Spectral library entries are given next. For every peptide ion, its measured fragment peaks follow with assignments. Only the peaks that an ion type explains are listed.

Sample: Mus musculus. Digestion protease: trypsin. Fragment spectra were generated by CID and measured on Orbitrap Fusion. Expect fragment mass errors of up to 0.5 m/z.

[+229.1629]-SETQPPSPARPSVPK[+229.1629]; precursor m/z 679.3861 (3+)
317.18	11	b1
376.41	11	y1
446.26	35	b2
473.38	87	y2
474.43	28	y2 13C
541.23	23	y8(2+)
547.36	37	b3
548.41	9	b3 13C
584.56	11	y9(2+)
633.16	37	y10(2+)
640.98	95	b10(2+)
657.46	42	b4-18
658.31	93	b4-17
673.76	78	precursor-18(3+)
675.41	40	b4
745.75	12	y12(2+)
756.55	67	y5
757.50	42	y5 13C
782.72	37	b13(2+)
796.38	100	y13(2+)
860.68	28	y14(2+)
956.55	27	b7
957.58	10	b7 13C
Confidence in the match: 0.99

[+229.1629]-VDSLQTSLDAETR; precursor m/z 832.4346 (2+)
276.14	34	y2
329.22	9	b1
444.37	61	b2
476.40	59	y4
531.49	7	b3
644.50	12	b4
704.48	5	y6
744.49	4	a5
772.56	30	b5
791.55	9	y7
823.60	79	precursor-18(2+)
873.63	12	b6
892.52	14	y8
893.41	5	y8 13C
960.56	6	b7
1020.76	5	y9
1073.81	9	b8
1133.81	8	y10
1188.79	100	b9
1220.86	58	y11
1221.75	8	y11 13C
1259.95	8	b10
1335.76	23	y12
1388.88	36	b11
Confidence in the match: 0.99